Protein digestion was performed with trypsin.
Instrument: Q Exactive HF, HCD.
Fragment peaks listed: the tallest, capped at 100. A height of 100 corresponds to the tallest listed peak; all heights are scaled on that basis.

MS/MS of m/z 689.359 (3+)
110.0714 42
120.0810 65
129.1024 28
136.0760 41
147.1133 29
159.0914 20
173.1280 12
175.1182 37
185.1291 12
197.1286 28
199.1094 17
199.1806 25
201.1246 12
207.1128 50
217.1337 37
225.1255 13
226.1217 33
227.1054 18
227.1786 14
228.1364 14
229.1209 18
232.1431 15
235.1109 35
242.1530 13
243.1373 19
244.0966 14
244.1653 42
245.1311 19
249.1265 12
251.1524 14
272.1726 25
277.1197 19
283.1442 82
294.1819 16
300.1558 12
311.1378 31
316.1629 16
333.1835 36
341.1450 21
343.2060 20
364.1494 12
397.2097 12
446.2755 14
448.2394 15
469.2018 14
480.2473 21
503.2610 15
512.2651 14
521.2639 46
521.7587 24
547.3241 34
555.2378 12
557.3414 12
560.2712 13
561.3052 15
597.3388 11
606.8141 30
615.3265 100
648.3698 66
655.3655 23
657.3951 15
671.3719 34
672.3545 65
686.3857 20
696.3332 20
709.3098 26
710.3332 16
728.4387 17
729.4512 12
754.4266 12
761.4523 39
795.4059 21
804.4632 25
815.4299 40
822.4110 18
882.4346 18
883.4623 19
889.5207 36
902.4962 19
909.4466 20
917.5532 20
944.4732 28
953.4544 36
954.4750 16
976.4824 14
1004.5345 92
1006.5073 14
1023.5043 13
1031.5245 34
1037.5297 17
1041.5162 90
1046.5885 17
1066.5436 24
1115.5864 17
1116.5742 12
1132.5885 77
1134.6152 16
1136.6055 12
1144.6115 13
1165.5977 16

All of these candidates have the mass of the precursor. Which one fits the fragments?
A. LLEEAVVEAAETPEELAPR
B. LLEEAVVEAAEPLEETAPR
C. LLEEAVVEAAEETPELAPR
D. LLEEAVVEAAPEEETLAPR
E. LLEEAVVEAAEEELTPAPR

D, sequence LLEEAVVEAAPEEETLAPR. Matches among the b and y ions: 9 for A, 10 for B, 9 for C, 13 for D and 9 for E.

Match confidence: 0.99
Fragment annotation: 175.1182 is y1, 199.1806 is a2, 227.1786 is b2, 272.1726 is y2, 343.2060 is y3, 512.2651 is y9-H2O 2+, 521.2639 is y9 2+, 557.3414 is y5, 655.3655 is b6, 686.3857 is y6, 754.4266 is b7, 815.4299 is y7, 883.4623 is b8, 944.4732 is y8, 1023.5043 is y9-H2O, 1041.5162 is y9, 1165.5977 is y11-H2O